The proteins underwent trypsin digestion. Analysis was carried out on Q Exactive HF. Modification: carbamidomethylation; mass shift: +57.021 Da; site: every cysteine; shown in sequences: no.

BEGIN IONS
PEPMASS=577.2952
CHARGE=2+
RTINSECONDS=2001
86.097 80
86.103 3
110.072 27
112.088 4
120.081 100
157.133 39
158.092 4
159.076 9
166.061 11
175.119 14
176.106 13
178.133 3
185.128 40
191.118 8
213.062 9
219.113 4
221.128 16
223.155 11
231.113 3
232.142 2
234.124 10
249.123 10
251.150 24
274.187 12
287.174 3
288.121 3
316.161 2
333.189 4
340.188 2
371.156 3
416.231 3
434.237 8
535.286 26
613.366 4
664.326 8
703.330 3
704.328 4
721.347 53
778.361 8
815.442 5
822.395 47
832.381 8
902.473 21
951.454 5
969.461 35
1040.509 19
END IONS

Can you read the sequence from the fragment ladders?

Precursor m/z = 577.2952, charge = 2+, neutral mass = 1152.576 Da.

y series from the C-terminal end, starting value H2O + H+ (19.018):
y1 175.119: +156.101 = R
y2 232.142: +57.023 = G
y3 333.189: +101.047 = T
y4 434.237: +101.048 = T
y5 535.286: +101.049 = T
y6 664.326: +129.040 = E
y7 721.347: +57.021 = G
y8 822.395: +101.048 = T
y9 969.461: +147.066 = F
y10 1040.509: +71.048 = A
Intact peptide (MH+) less the final y ion: 113.07 = L/I

The match is the peptide IAFTGETTTGR. Its calculated mass is 1152.578 Da. Note that the steps do not separate L from I.

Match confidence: 99%
Fragment assignments:
86.10  imm L/I
112.09  imm R-NH3
120.08  imm F
157.13  a2
158.09  y1-NH3
159.08  int. TG
175.12  y1
185.13  b2
191.12  int. AF-CO
219.11  int. AF
221.13  int. FT-CO
231.11  int. FT-H2O
232.14  y2
249.12  int. FT
288.12  int. TGE
316.16  y3-NH3
333.19  y3
416.23  y4-H2O
434.24  y4
535.29  y5
664.33  y6
703.33  y7-H2O
704.33  y7-NH3
721.35  y7
822.40  y8
951.45  y9-H2O
969.46  y9
1040.51  y10